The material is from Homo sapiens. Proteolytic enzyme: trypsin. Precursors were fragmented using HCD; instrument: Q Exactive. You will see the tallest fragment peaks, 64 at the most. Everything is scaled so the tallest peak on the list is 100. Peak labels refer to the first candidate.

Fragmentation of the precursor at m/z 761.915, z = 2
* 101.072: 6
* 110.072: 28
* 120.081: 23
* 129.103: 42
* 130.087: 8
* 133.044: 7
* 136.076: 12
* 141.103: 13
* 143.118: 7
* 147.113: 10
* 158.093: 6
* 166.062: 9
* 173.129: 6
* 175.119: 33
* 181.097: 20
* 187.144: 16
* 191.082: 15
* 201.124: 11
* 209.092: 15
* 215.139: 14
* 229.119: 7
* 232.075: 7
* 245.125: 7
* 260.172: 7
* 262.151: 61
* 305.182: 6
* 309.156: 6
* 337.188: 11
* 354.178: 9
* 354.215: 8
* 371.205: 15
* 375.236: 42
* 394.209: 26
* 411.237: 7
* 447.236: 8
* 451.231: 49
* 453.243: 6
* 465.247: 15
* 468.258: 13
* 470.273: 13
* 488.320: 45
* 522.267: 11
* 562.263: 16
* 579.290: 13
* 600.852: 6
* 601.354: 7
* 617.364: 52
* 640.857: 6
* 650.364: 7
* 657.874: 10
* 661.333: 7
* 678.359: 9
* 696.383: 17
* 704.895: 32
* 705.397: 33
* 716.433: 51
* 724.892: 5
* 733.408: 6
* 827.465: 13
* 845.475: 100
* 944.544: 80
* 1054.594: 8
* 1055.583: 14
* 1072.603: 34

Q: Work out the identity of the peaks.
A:
845.475 → y7
944.544 → y8
262.151 → y2
617.364 → y5
716.433 → y6
451.231 → b3
488.320 → y4
375.236 → y3
1072.603 → y9
175.119 → y1
181.097 → a2
562.263 → b4-NH3
191.082 → b2-H2O
209.092 → b2
371.205 → internal K[GG]Q
1055.583 → y9-NH3
470.273 → internal K[GG]QV
827.465 → y7-H2O
468.258 → internal PK[GG]Q
579.290 → b4
201.124 → internal LS
657.874 → y10(2+)
678.359 → b5
1054.594 → y9-H2O
229.119 → internal VE
661.333 → b5-NH3
650.364 → a5
245.125 → y2-NH3
101.072 → immonium Q
173.129 → internal LS-CO
158.093 → y1-NH3

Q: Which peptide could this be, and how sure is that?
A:
* [Gln->pyro-Glu]-QPK[GG]QVEVELLSR - 99%